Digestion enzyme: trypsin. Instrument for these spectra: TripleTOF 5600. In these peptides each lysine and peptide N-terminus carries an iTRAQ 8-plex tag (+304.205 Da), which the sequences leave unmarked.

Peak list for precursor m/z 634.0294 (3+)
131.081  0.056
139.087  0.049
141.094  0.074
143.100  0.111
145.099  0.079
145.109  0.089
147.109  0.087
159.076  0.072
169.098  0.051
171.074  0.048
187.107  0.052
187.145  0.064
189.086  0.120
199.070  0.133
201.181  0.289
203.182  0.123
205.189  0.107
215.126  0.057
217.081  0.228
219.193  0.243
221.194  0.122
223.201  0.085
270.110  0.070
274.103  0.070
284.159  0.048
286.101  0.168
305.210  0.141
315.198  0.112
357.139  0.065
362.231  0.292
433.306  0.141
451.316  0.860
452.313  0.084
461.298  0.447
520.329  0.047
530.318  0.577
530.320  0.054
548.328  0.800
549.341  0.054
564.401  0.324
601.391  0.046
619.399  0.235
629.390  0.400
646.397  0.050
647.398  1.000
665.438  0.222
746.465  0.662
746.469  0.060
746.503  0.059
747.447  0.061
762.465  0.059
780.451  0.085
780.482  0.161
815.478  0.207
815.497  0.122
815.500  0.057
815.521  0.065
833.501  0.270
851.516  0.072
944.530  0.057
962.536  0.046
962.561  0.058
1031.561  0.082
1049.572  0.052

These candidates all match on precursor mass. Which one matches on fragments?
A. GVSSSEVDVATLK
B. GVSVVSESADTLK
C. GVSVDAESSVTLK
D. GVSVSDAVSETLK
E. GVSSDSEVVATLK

Final answer: B, GVSVVSESADTLK.

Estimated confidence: 0.99
Labelled peaks: 451.316 (y1); 564.401 (y2); 665.438 (y3); 780.482 (y4); 851.516 (y5); 362.231 (b1); 461.298 (b2); 548.328 (b3); 647.398 (b4); 746.469 (b5); 833.501 (b6); 962.536 (b7); 1049.572 (b8); 762.465 (y4-H2O); 530.320 (b3-H2O); 629.390 (b4-H2O); 815.497 (b6-H2O); 944.530 (b7-H2O); 1031.561 (b8-H2O); 433.306 (a2); 520.329 (a3); 131.081 (internal-SA-CO); 159.076 (internal-SA); 187.107 (internal-VS); 189.086 (internal-SE-CO); 199.070 (internal-SE-H2O); 217.081 (internal-SE); 274.103 (internal-SAD); 305.210 (tag ion)